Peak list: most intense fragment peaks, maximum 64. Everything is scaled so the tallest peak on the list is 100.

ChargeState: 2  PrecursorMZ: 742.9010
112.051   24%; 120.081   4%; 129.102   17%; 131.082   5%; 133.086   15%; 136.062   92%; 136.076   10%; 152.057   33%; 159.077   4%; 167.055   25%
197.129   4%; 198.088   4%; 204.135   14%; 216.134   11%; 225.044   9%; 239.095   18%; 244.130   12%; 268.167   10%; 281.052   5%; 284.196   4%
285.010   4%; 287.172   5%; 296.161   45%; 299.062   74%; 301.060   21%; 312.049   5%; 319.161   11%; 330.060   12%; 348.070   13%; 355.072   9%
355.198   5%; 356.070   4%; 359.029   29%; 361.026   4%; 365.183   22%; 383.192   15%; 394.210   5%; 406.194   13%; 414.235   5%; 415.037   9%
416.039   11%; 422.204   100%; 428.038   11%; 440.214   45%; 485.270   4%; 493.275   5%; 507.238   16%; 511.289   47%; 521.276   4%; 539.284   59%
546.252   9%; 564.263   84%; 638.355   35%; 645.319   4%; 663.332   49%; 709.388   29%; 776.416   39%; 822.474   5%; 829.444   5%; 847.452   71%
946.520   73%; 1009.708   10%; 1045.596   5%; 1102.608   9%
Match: (-17.03)-QLASGVVALVGTSDGK
Match confidence: 99%
Modifications: cyclisation to pyroglutamate on the N-terminus
Molecular formula: C64H109N17O23
Calculated mass: 1483.7882 Da
Mass error: -0.5 ppm
From protein: Alanine--tRNA ligase (alaS, Q9A5C1)
Residues: 802-817
Measured neutral mass: 1483.787 Da
Stretches of unproven order: Q1-A3, G15-K16
Identified fragments:
129.102: y1-H2O
131.082: internal-AS-CO
159.077: internal-AS
197.129: a2
204.135: y2
244.130: internal-SGV
268.167: a3
284.196: internal-VAL
296.161: b3
319.161: y3
355.198: a4
365.183: b4-H2O
383.192: b4
406.194: y4
422.204: b5-H2O
440.214: b5
507.238: y5
511.289: a6
521.276: b6-H2O
539.284: b6
546.252: y6-H2O
564.263: y6
638.355: b7
645.319: y7-H2O
663.332: y7
709.388: b8
776.416: y8
822.474: b9
829.444: y9-H2O
847.452: y9
946.520: y10
1045.596: y11
1102.608: y12

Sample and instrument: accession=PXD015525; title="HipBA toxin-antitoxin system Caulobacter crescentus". The sample derives from Caulobacter vibrioides NA1000. Experimental condition: strain: NA1000; material: cells; genotype: wild type; time: exponential phase; medium: PYE; extract: SCX fraction, IMAC phosphopeptide enrichment. Proteins were cut into peptides with trypsin. Fragmentation by HCD; spectra measured on Q Exactive.